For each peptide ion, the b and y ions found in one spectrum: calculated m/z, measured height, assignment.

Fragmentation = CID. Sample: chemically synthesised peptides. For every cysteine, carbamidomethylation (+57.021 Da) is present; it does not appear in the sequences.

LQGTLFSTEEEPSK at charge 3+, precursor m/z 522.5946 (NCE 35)
147.1128   31 (y1), 166.1024   77 (y3^2), 230.6237   60 (y4^2)
234.1448   175 (y2), 242.1499   587 (b2), 295.1450   154 (y5^2)
299.1714   185 (b3), 331.1976   3284 (y3), 359.6663   671 (y6^2)
400.2191   154 (b4), 410.1902   4094 (y7^2), 453.7062   6616 (y8^2)
460.2402   5029 (y4), 513.3031   10000 (b5), 527.2404   250 (y9^2)
589.2828   8857 (y5), 660.3715   2803 (b6), 662.8170   380 (y12^2)
718.3254   5254 (y6), 726.8463   559 (y13^2), 747.4036   782 (b7)
819.3730   2397 (y7), 848.4512   390 (b8), 906.4051   1361 (y8)
977.4938   119 (b9), 1053.4735   39 (y9), 1106.5364   12 (b10)
1235.5790   29 (b11)

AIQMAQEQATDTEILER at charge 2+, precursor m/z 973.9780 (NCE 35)
304.1616   936 (y2), 313.1870   909 (b3), 417.2456   5938 (y3)
444.2275   687 (b4), 515.2646   2905 (b5), 524.2695   191 (y9^2)
530.3297   4055 (y4), 588.2988   466 (y10^2), 643.3232   1838 (b6)
659.3723   3176 (y5), 716.8494   686 (y12^2), 752.3679   419 (y13^2)
760.4199   6606 (y6), 772.3658   5933 (b7), 817.8881   922 (y14^2)
875.4469   6143 (y7), 881.9174   4399 (y15^2), 900.4244   5615 (b8)
938.4595   548 (y16^2), 971.4615   50 (b9), 976.4946   220 (y8)
1047.5317   10000 (y9), 1072.5092   4082 (b10), 1175.5902   8467 (y10)
1187.5361   2457 (b11), 1288.5837   2245 (b12), 1304.6328   7710 (y11)
1417.6263   2751 (b13), 1432.6914   6426 (y12), 1503.7285   3340 (y13)
1530.7104   7676 (b14), 1634.7690   2233 (y14), 1643.7946   3457 (b15)
1772.8372   2253 (b16)

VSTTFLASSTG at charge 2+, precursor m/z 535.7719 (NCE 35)
177.0870   390 (y2), 187.1077   76 (b2), 264.1190   429 (y3)
288.1554   79 (b3), 351.1510   4202 (y4), 389.2031   475 (b4)
422.1881   7275 (y5), 535.2722   38 (y6), 649.3555   8579 (b6)
682.3406   525 (y7), 720.3926   10000 (b7), 783.3883   125 (y8)
807.4247   1420 (b8), 884.4360   186 (y9), 894.4567   285 (b9)
971.4680   5 (y10), 995.5044   13 (b10)

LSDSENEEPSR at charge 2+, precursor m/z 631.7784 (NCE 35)
201.1234   500 (b2), 262.1510   483 (y2), 309.1481   13 (y5^2)
316.1503   563 (b3), 359.2037   10000 (y3), 403.1823   576 (b4)
430.6909   121 (y7^2), 474.2069   278 (y8^2), 488.2463   5947 (y4)
531.7203   2563 (y9^2), 532.2249   2563 (b5), 575.2364   1454 (y10^2)
617.2889   2108 (y5), 646.2679   424 (b6), 731.3318   5015 (y6)
775.3104   1379 (b7), 860.3745   1753 (y7), 904.3530   4233 (b8)
947.4065   2280 (y8), 1001.4058   214 (b9), 1062.4335   3613 (y9)
1088.4379   391 (b10), 1149.4655   869 (y10)

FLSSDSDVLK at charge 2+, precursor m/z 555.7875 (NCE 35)
260.1969   212 (y2), 261.1598   5898 (b2), 338.6792   9 (y6^2)
348.1918   704 (b3), 359.2653   196 (y3), 382.1953   41 (y7^2)
425.7113   382 (y8^2), 435.2238   265 (b4), 474.2922   145 (y4)
482.2533   423 (y9^2), 550.2507   59 (b5), 561.3243   157 (y5)
637.2828   199 (b6), 676.3512   901 (y6), 752.3098   6885 (b7)
763.3832   926 (y7), 850.4153   9146 (y8), 851.3781   10000 (b8)
963.4993   353 (y9), 964.4622   396 (b9)

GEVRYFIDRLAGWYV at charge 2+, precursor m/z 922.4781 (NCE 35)
281.1496   134 (y2), 286.1397   51 (b3), 433.2320   44 (b7^2)
442.2408   349 (b4), 467.2289   33 (y3), 490.2534   58 (y8^2)
524.2504   97 (y4), 568.7960   342 (b9^2), 595.2875   261 (y5)
605.3042   169 (b5), 625.3380   129 (b10^2), 660.8566   370 (b11^2)
689.3673   712 (b12^2), 701.8613   235 (y11^2), 708.3715   476 (y6)
752.3726   294 (b6), 779.9119   1891 (y12^2), 782.4070   563 (b13^2)
829.4461   10000 (y13^2), 863.9387   1281 (b14^2), 864.4727   6318 (y7)
865.4567   2196 (b7), 979.4996   471 (y8), 980.4836   4912 (b8)
1092.5836   552 (y9), 1136.5847   144 (b9), 1239.6521   539 (y10)
1249.6688   41 (b10), 1377.7274   56 (b12), 1402.7155   918 (y11)

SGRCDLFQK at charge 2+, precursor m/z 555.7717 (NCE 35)
231.0999   420 (b4^2), 268.1656   58 (y4^2), 275.1714   1107 (y2)
301.1619   567 (b3), 345.1554   302 (b6^2), 405.6944   291 (y6^2)
418.6896   927 (b7^2), 422.2398   2063 (y3), 461.1925   543 (b4)
482.7189   1613 (b8^2), 483.7449   660 (y7^2), 512.2557   1052 (y8^2)
535.3239   8408 (y4), 576.2195   9883 (b5), 650.3508   208 (y5)
689.3035   7358 (b6), 810.3815   859 (y6), 836.3719   10000 (b7)
964.4305   8691 (b8), 966.4825   444 (y7), 1023.5040   103 (y8)

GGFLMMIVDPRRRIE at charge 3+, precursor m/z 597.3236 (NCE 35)
209.1264   7 (y3^2), 261.1445   100 (y2), 262.1186   796 (b3)
287.1770   34 (y4^2), 365.2275   99 (y5^2), 375.2027   375 (b4)
413.7539   10000 (y6^2), 417.2456   60 (y3), 471.2674   744 (y7^2)
506.2432   332 (b5), 520.8016   1008 (y8^2), 573.3467   95 (y4)
577.3436   1346 (y9^2), 609.3121   85 (b11^2), 637.2836   352 (b6)
642.8639   3538 (y10^2), 687.3627   105 (b12^2), 708.3842   5088 (y11^2)
750.3677   545 (b7), 764.9261   2539 (y12^2), 765.4132   3376 (b13^2)
826.5006   89 (y6), 838.4604   459 (y13^2), 849.4362   384 (b8)
941.5275   8 (y7), 964.4631   782 (b9), 1040.5959   1 (y8)
1061.5159   6 (b10), 1217.6169   3 (b11)

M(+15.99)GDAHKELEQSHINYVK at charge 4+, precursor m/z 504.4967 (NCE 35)
147.1128   164 (y1), 205.0641   300 (b2), 205.1259   300 (y3^2)
246.1812   184 (y2), 258.4817   171 (y6^3), 262.1474   33 (y4^2)
262.4464   33 (b7^3), 264.5972   150 (b5^2), 287.4923   84 (y7^3)
300.1411   47 (b8^3), 318.6894   313 (y5^2), 320.0911   480 (b3)
328.6447   563 (b6^2), 330.1785   216 (y8^3), 343.1553   37 (b9^3)
373.1927   399 (y9^3), 387.2189   499 (y6^2), 391.1282   240 (b4)
393.1660   440 (b7^2), 409.2445   288 (y3), 410.8874   997 (y10^3)
430.7349   615 (y7^2), 449.7080   326 (b8^2), 453.9016   313 (y11^3)
460.5385   753 (b12^3), 494.7642   2081 (y8^2), 496.5999   3525 (y12^3)
498.2332   704 (b13^3), 514.2293   30 (b9^2), 523.2875   860 (y4)
528.1871   651 (b5), 536.2474   737 (b14^3), 542.2863   1155 (y13^3)
559.2855   2537 (y9^2), 565.9653   4155 (y14^3), 578.2586   82 (b10^2)
590.6019   1619 (b15^3), 604.3076   1975 (y15^3), 615.8275   3896 (y10^2)
621.7746   193 (b11^2), 623.6247   10000 (b16^3), 636.3715   3105 (y5)
656.2820   709 (b6), 680.3488   2627 (y11^2), 690.3041   878 (b12^2)
744.3963   321 (y12^2), 746.8461   105 (b13^2), 773.4304   137 (y6)
785.3246   40 (b7), 803.8676   728 (b14^2), 812.9257   30 (y13^2)
848.4443   32 (y14^2), 860.4625   186 (y7), 885.3992   1251 (b15^2)
898.4088   5 (b8), 934.4685   4 (y16^2), 934.9334   4 (b16^2)
988.5211   43 (y8), 1117.5636   12 (y9), 1242.5419   14 (b11)

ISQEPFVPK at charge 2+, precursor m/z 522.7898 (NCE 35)
147.1128   37 (y1), 201.1234   1370 (b2), 244.1656   8340 (y2)
294.1812   520 (y5^2), 329.1819   407 (b3), 343.2340   782 (y3)
358.7025   36 (y6^2), 422.7318   10000 (y7^2), 458.2245   3215 (b4)
466.2478   3003 (y8^2), 490.3024   294 (y4), 555.2773   205 (b5)
587.3552   5781 (y5), 702.3457   389 (b6), 716.3978   4341 (y6)
801.4141   9897 (b7), 844.4564   4741 (y7), 898.4669   222 (b8)
931.4883   2463 (y8)